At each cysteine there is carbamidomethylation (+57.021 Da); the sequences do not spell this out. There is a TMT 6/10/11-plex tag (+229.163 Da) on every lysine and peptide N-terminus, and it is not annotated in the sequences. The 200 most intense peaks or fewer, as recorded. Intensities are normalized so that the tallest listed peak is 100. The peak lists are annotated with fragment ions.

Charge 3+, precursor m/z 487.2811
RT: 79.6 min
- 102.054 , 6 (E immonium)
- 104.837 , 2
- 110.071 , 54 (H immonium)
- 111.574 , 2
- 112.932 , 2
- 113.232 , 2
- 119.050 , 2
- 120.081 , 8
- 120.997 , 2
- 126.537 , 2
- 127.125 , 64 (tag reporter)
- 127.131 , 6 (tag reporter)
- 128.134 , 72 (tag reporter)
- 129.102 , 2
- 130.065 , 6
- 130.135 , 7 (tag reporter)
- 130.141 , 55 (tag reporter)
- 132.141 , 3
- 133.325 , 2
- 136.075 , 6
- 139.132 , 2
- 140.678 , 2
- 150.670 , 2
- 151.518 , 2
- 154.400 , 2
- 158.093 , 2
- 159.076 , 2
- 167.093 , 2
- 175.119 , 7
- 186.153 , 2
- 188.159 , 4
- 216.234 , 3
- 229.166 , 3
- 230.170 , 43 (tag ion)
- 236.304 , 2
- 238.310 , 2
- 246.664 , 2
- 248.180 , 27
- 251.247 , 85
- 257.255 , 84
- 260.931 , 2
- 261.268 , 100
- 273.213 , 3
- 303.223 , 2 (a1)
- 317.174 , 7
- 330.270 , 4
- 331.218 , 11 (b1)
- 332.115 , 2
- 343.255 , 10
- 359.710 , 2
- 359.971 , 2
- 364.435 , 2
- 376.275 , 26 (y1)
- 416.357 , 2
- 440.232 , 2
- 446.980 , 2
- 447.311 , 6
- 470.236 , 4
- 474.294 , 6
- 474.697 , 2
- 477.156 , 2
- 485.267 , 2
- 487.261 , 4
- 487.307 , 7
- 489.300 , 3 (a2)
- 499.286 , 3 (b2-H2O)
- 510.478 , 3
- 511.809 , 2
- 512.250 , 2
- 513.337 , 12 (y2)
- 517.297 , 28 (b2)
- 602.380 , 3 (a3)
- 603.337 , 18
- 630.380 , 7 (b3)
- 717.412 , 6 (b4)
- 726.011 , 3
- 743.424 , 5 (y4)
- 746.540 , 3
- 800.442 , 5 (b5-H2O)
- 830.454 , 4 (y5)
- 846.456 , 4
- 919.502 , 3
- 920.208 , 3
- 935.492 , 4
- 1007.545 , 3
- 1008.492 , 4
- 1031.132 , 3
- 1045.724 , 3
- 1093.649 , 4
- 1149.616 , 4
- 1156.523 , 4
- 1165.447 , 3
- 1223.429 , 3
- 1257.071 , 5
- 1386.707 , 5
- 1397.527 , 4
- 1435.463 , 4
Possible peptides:
* TWISTEHK | 98%
Modified residues: only the fixed ones
Theoretical neutral mass: 1458.8237 Da
Error: -1.5 ppm
Share of listed intensity explained: 43%
Protein's organism: Mytilus galloprovincialis

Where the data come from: The sample originates from Mytilus galloprovincialis. The sample: run type: fraction series; material: gills; mixed conditions: control, solvent control (acetone) and TDCPP 10 µg/L at 7 and 28 days; extract: high pH reversed-phase peptide fraction; fraction: fraction 8. The peptides come from proteins digested with trypsin. Measured on LTQ Orbitrap Elite.